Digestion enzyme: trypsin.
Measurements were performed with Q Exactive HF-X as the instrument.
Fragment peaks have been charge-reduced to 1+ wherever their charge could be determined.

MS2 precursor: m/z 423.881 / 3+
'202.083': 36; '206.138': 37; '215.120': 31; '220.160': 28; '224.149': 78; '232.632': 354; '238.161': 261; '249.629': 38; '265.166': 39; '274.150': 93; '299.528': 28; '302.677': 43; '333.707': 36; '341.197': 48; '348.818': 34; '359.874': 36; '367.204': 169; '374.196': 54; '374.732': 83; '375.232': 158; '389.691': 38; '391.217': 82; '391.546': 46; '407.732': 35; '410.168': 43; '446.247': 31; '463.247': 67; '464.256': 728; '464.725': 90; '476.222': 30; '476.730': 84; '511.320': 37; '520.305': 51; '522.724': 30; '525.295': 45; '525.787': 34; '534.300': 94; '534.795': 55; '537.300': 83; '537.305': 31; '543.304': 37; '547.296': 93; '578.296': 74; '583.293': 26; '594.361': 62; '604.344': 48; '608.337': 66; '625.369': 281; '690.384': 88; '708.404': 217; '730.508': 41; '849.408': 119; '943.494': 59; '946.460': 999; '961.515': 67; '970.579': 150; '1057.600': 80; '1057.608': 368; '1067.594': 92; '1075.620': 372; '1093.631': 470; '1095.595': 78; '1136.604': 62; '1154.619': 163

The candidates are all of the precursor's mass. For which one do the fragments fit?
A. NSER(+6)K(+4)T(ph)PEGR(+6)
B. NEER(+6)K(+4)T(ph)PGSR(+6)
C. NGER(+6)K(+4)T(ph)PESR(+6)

Which one? A, NSER(+6)K(+4)T(ph)PEGR(+6).

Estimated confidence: confident
Matched peaks: y(2) = 238.161; y(3) = 367.204; y(4) = 464.256; y(4)++ = 232.632; y(9)++ = 578.296; b(2) = 202.083; b(5) = 625.369; y(4)-H2O = 446.247; y(5)-H3PO4 = 547.296; y(5)-H3PO4++ = 274.150; y(8)-H3PO4 = 970.579; y(9)-H3PO4 = 1057.608; b(4)-NH3 = 476.222; b(5)-NH3 = 608.337; b(6)-H3PO4 = 708.404